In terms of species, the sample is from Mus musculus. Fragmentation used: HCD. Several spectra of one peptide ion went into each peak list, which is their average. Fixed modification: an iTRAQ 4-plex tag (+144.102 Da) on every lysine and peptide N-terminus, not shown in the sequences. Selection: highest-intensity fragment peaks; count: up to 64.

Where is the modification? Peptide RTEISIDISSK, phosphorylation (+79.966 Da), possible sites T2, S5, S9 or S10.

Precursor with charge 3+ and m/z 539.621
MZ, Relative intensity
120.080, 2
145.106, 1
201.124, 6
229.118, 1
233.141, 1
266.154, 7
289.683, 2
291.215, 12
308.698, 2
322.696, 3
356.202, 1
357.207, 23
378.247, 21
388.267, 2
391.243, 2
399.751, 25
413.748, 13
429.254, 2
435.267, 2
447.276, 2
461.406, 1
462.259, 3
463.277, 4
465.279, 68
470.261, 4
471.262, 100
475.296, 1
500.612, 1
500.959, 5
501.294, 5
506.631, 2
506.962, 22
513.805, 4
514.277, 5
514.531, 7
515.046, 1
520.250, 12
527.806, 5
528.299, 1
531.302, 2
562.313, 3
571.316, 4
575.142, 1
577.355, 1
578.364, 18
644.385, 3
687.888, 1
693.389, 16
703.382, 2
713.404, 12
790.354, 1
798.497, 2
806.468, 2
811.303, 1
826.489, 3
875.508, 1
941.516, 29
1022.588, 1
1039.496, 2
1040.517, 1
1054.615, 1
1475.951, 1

What is seen for b3++ at 266.154, b4++ at 322.696 and b4 at 644.385 fits S5 and does not fit T2. Evidence: y3 at 465.279, y4 at 578.364 and y5 at 693.389. Fits S5. Does not fit S9. y2 at 378.247, y3 at 465.279 and y4 at 578.364 will fit S5 but will not fit S10. The site is S5, that is, RTEIS[+79.9663]IDISSK.

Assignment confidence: 0.99
Peak annotations: y1 at 291.215, y2 at 378.247, y3 at 465.279, y3++ at 233.141, y4 at 578.364, y4++ at 289.683, y5 at 693.389, y6 at 806.468, b3 at 531.302, b3++ at 266.154, b4 at 644.385, b4++ at 322.696, b7 at 1039.496, b7++ at 520.250, b3-NH3 at 514.277, b5-H3PO4 at 713.404, b5-H3PO4++ at 357.207, b6-H3PO4 at 826.489, b6-H3PO4++ at 413.748, b7-H3PO4 at 941.516, b7-H3PO4++ at 471.262, b8-H3PO4++ at 527.806, b9-H3PO4++ at 571.316, prec-H3PO4+++ at 506.962, internal IS at 201.124, internal ID at 229.118, whole tag at 145.106, b8-H3PO4++ M+1 at 528.299, b7 M+1 at 1040.517